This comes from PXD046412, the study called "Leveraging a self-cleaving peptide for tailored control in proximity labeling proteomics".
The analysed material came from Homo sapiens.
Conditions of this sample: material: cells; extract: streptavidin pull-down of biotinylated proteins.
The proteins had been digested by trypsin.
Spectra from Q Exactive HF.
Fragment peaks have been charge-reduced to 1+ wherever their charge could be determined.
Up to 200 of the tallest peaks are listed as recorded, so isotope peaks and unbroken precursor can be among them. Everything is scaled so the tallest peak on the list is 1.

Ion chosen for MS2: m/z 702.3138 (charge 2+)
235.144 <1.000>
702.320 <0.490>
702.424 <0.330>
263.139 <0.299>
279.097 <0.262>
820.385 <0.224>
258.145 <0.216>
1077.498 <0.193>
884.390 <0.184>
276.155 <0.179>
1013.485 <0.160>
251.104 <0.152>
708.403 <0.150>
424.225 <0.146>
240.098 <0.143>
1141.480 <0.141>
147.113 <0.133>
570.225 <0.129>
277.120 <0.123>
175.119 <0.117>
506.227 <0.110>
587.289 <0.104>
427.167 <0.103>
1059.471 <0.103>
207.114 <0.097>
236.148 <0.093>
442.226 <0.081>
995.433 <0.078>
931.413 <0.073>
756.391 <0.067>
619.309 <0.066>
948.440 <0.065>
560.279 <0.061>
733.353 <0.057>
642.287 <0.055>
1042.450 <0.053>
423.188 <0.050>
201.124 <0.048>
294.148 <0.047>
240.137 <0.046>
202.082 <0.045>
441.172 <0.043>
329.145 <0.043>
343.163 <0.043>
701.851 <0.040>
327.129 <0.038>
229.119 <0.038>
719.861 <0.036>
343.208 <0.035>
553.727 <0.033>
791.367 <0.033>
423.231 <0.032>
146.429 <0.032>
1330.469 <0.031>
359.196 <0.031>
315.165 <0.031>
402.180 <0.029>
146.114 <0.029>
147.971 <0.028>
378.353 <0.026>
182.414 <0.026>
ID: YVEQSNLM[Oxidation]M[Oxidation]EK
Match confidence: high
Alternative assignments: nothing close
Modified residues: oxidation on M8 and oxidation on M9
Theoretical neutral mass: 1402.6109 Da
Precursor mass error: +1.6 ppm
Share of listed intensity explained: 45%
Backbone bonds with an ion: 6 of 10
Species: Homo sapiens
Residues whose order the peaks leave open: Y1-V2, E3-Q4, S5-L7
Fragment annotation: y_1 at 147.11, y_2 at 276.16, y_3 at 423.19, y_4 at 570.23, y_7 at 884.39, y_9 at 1141.48, b_2 at 263.14, y_2-H2O at 258.15, y_4-CH4SO at 506.23, y_5-CH4SO at 619.31, y_6-CH4SO at 733.35, y_7-CH4SO at 820.39, y_8-CH4SO at 948.44, a_2 at 235.14, int. VE-CO at 201.12, int. SN at 202.08, int. VE at 229.12, int. SNL at 315.17, a_2 13C at 236.15